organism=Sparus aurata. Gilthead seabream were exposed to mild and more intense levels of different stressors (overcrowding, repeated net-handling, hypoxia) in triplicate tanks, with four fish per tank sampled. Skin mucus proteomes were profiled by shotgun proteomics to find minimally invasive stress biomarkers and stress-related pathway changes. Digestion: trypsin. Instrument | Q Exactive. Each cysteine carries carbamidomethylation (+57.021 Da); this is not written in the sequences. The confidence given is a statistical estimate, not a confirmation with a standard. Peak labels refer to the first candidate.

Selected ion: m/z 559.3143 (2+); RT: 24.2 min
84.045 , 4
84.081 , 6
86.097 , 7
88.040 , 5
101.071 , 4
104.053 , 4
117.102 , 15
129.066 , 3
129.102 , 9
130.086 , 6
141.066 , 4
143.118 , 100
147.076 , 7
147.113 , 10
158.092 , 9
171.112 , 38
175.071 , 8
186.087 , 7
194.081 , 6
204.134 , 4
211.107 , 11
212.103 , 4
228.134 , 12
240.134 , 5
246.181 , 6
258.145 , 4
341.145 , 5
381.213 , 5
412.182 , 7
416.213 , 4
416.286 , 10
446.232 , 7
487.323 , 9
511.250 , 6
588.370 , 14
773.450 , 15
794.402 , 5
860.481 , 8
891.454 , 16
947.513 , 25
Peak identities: 147.113: y1, 246.181: y2, 416.286: y4, 487.323: y5, 588.370: y6, 773.450: y8, 860.481: y9, 947.513: y10, 171.112: b2, 258.145: b3, 129.102: y1-18, 130.086: y1-17, 240.134: b3-18, 143.118: a2, 129.066: internal-AG, 147.076: internal-SS-28, 158.092: internal-GQ-28, 175.071: internal-SS, 186.087: internal-GQ, 84.045: immonium Q-17, 84.081: immonium K-17, 86.097: immonium L/I, 101.071: immonium Q
Best candidate: AVSSGQTAGLVK (confident)
PTMs: none; Share of listed intensity explained: 73%; Protein match: Inter-alpha-trypsin inhibitor heavy chain H3 (ITIH3, A0A671VBP1); Residues: 144-155; Taxon: Sparus aurata; Precursor neutral mass: 1116.614 Da; Order taken from the database: A1-V2, G5-Q6, G9-L10